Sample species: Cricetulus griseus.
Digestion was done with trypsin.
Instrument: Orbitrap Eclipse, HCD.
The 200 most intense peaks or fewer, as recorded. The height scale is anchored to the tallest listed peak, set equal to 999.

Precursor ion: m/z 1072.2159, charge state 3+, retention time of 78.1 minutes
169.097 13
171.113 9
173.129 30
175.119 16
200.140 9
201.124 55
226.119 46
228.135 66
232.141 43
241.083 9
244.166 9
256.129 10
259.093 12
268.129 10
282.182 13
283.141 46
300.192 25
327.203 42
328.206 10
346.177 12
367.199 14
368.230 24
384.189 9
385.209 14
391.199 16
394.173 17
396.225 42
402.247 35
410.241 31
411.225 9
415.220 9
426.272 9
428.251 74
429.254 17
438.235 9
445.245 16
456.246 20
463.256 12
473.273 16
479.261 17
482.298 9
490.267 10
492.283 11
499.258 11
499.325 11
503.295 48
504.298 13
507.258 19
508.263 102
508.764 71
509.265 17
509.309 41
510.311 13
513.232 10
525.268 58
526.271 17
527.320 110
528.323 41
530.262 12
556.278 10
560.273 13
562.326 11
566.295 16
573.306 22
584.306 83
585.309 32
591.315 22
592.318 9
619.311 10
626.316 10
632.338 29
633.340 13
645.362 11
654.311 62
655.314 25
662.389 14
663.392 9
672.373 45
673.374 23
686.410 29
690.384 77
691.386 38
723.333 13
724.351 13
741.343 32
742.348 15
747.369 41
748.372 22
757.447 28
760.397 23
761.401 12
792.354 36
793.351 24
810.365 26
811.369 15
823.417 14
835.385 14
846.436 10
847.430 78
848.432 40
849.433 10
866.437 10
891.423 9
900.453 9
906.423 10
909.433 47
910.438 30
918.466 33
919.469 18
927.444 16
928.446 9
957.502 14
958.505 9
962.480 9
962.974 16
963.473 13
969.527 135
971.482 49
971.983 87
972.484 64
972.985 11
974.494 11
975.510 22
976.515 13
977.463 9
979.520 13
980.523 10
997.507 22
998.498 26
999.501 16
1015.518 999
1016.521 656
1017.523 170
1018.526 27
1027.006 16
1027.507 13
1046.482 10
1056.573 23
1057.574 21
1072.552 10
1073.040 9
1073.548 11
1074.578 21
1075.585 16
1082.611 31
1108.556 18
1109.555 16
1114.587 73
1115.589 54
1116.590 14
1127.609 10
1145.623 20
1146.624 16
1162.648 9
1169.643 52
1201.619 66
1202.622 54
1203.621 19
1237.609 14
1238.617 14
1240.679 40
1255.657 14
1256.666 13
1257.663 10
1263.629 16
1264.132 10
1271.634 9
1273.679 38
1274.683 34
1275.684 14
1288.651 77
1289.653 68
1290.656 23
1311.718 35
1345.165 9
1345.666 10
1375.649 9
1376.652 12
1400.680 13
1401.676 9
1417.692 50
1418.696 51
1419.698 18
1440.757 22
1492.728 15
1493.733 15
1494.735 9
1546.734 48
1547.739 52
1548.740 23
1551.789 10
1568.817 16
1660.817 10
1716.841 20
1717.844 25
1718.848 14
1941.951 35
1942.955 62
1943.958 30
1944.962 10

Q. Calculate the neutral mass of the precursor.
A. Neutral mass: 3213.626 Da; formula: (m/z − 1.00728) × 3.

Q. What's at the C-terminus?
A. R = arginine.

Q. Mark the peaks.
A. y(1) +R (175.12), y(2) +G (232.14), y(4) +GL (402.25), y(5) +T (503.30), y(6) +E (632.34), y(7) +Q (760.40), y(8) +S (847.43), y(9) +A (918.47), y(10) +P (1015.52), y(10) 2+ (508.26), y(11) +V (1114.59), y(12) +S (1201.62), y(13) +S (1288.65), y(14) +E (1417.69), y(15) +E (1546.73), y(17) +GL (1716.84), y(19) +PQ (1941.95), y(19) 2+ (971.48), y(28) 3+ (972.48), b(2) +TV (201.12), b(3) +V (300.19), b(4) +Q (428.25), b(5) +V (527.32), b(6) +Y (690.38), b(9) +PTS (975.51), b(10) +V (1074.58), b(11) +A (1145.62), b(12) +Q (1273.68), y(9)-H2O (900.45), y(10)-H2O (997.51), y(10)-NH3 (998.50), y(10)-H2O 2+ (499.26), y(13)-NH3 (1271.63), y(19)-H2O 2+ (962.48), y(19)-NH3 2+ (962.97), y(20)-NH3 2+ (1027.01), b(3)-H2O (282.18), b(4)-H2O (410.24), b(4)-NH3 (411.23), b(5)-H2O (509.31), b(6)-H2O (672.37), b(9)-H2O (957.50), b(10)-H2O (1056.57), b(11)-H2O (1127.61), a(2) (173.13), a(5) (499.33), a(6) (662.39), int. PA (169.10), int. VA (171.11), int. VQ-CO (200.14), int. QP (226.12), int. VQ (228.14), int. EE-H2O (241.08), int. PAS (256.13), int. EE (259.09), int. PQG (283.14), int. VVQ (327.20), int. PASQ (384.19), int. PTSV (385.21), int. QVY (391.20), int. VAQP (396.23), int. VVQV (426.27), int. PTSVA (456.25), int. VQVY (490.27), int. PASQE (513.23), int. PQGLE (525.27), int. PTSVAQ (584.31), int. PQGLEE (654.31), int. VVQ 13C (328.21), b(4) 13C (429.25), y(5) 13C (504.30), y(10) 2+ 13C (508.76), y(10) 2+ 13C2 (509.27), b(5)-H2O 13C (510.31), int. PQGLE 13C (526.27), b(5) 13C (528.32), int. PTSVAQ 13C (585.31), y(6) 13C (633.34), int. PQGLEE 13C (655.31), a(6) 13C (663.39), b(6)-H2O 13C (673.37), b(6) 13C (691.39), y(7) 13C (761.40), y(8) 13C (848.43), y(8) 13C2 (849.43), y(9) 13C (919.47), b(9)-H2O 13C (958.51), y(19)-NH3 2+ 13C (963.47), y(19) 2+ 13C (971.98), b(9) 13C (976.52), y(10)-NH3 13C (999.50), y(10) 13C (1016.52), y(10) 13C2 (1017.52), y(10) 13C3 (1018.53), y(20)-NH3 2+ 13C (1027.51), b(10)-H2O 13C (1057.57), b(10) 13C (1075.59), y(11) 13C (1115.59), y(11) 13C2 (1116.59), b(11) 13C (1146.62), y(12) 13C (1202.62), y(12) 13C2 (1203.62), b(12) 13C (1274.68), b(12) 13C2 (1275.68), y(13) 13C (1289.65), y(13) 13C2 (1290.66), y(14) 13C (1418.70), y(14) 13C2 (1419.70), y(15) 13C (1547.74), y(15) 13C2 (1548.74), y(17) 13C (1717.84), y(17) 13C2 (1718.85), y(19) 13C (1942.96), y(19) 13C2 (1943.96), y(19) 13C3 (1944.96)

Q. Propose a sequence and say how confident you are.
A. {"TVVQVYPTSVAQPQGLEESSVPASQETGLGR": "confident"}